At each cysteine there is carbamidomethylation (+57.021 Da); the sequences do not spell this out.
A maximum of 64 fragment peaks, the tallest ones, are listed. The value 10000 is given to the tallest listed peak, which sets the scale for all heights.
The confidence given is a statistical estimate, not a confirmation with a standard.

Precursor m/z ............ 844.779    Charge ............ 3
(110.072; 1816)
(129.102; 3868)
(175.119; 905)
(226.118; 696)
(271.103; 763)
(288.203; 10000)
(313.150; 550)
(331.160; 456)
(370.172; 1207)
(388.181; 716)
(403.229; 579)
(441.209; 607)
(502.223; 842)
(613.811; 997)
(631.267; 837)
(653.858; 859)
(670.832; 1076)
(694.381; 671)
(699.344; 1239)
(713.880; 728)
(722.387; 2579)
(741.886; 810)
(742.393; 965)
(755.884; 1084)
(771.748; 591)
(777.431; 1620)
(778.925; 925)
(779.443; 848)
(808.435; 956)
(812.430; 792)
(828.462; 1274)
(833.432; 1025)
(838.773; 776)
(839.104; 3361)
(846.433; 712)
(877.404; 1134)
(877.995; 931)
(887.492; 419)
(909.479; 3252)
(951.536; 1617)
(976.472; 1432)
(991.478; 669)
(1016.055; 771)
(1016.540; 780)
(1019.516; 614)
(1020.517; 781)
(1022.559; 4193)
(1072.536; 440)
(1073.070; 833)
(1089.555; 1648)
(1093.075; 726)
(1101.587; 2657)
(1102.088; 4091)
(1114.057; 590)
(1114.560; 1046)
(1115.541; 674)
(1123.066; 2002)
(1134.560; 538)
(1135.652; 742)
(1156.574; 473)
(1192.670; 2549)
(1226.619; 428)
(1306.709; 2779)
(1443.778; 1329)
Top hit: SDKGNEFVVIHNGIITNYKDLR
Posterior probability: 0.99
Mods: none
Elemental formula: C112H178N32O35
Calculated mass: 2531.3132 Da
Intensity explained: 80%
Residues whose order the peaks leave open: S1-K3, Y18-K19
Fragment ions:
m/z 288.203: y2
m/z 1022.559: y8
m/z 1102.088: y19(2+) M+1
m/z 839.104: precursor-NH3(3+)
m/z 909.479: y7
m/z 1306.709: y11
m/z 1101.587: y19(2+)
m/z 722.387: y12(2+)
m/z 1192.670: y10
m/z 1123.066: b20(2+)
m/z 110.072: imm(H)
m/z 1089.555: b10
m/z 951.536: y16(2+)
m/z 976.472: b9
m/z 1443.778: y12
m/z 828.462: y14(2+)
m/z 699.344: b13(2+)
m/z 370.172: b4-H2O
m/z 877.404: b8
m/z 755.884: b14(2+)
m/z 670.832: b12(2+)
m/z 1114.560: b20-NH3(2+)
m/z 613.811: b11(2+)
m/z 808.435: y6
m/z 877.995: y15(2+)
m/z 778.925: y13(2+)
m/z 175.119: y1
m/z 653.858: y11(2+)
m/z 502.223: b5
m/z 631.267: b6
m/z 1073.070: y18(2+)
m/z 812.430: b15(2+)
m/z 838.773: precursor-H2O(3+)
m/z 1016.055: y17(2+)
m/z 1135.652: y9
m/z 713.880: y12-NH3(2+)
m/z 1093.075: y19-NH3(2+)
m/z 388.181: b4
m/z 694.381: y5
m/z 1114.057: b20-H2O(2+)
m/z 403.229: y3
m/z 313.150: b3-H2O
m/z 331.160: b3
m/z 1072.536: b10-NH3
m/z 1226.619: b11

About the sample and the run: The sample derives from Homo sapiens. Protein digestion was performed with trypsin. MS2 fragmentation method: HCD.